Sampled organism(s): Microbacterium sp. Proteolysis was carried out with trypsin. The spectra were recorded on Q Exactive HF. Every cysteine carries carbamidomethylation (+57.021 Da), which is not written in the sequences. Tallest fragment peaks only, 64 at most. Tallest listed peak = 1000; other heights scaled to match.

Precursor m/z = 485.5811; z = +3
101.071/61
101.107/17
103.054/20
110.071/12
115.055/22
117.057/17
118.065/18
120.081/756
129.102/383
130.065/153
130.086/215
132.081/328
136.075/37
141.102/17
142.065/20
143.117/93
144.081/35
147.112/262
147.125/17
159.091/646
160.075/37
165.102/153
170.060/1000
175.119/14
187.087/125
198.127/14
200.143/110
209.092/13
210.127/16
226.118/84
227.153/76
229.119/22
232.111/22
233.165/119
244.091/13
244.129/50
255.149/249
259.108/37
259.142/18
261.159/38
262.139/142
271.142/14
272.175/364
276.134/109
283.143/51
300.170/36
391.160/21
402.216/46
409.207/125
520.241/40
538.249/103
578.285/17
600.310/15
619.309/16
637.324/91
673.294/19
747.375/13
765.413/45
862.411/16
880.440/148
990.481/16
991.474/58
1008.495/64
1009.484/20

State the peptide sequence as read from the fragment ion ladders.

Taking the precursor at m/z 485.5811 with its charge of 3+, we get a neutral mass of 1453.721 Da.

y series, C-terminal end first, starting from the mass of water plus a proton (19.018):
y1 147.112: +128.094 = K
y2 262.139: +115.027 = D
y3 409.207: +147.068 = F
y4 538.249: +129.042 = E
y5 637.324: +99.075 = V
y6 765.413: +128.089 = K
y7 880.440: +115.027 = D
y8 1008.495: +128.055 = Q
Delta mass, final y ion to intact peptide (MH+): 446.23 = an unread stretch

Sequence with mass gaps: [446.23]QDKVEFDK.

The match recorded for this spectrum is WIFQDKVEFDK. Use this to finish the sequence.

Gap 446.23 -> WIF (446.232)
Peptide mass: 1453.724 Da (calculated).

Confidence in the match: almost certain, 99%
Identified fragments: 101.071 [Imm-Q]; 101.107 [Imm-K]; 120.081 [Imm-F]; 129.102 [y1-H2O]; 130.086 [y1-NH3]; 147.112 [y1]; 159.091 [Imm-W]; 229.119 [internal-VE]; 233.165 [internal-IF-CO]; 244.091 [internal-QD]; 244.129 [y2-H2O]; 261.159 [internal-IF]; 262.139 [y2]; 272.175 [a2]; 276.134 [internal-FQ]; 300.170 [b2]; 391.160 [internal-FQD]; 409.207 [y3]; 520.241 [y4-H2O]; 538.249 [y4]; 578.285 [y9++]; 619.309 [y5-H2O]; 637.324 [y5]; 673.294 [b5-NH3]; 765.413 [y6]; 880.440 [y7]; 990.481 [y8-H2O]; 991.474 [y8-NH3]; 1008.495 [y8]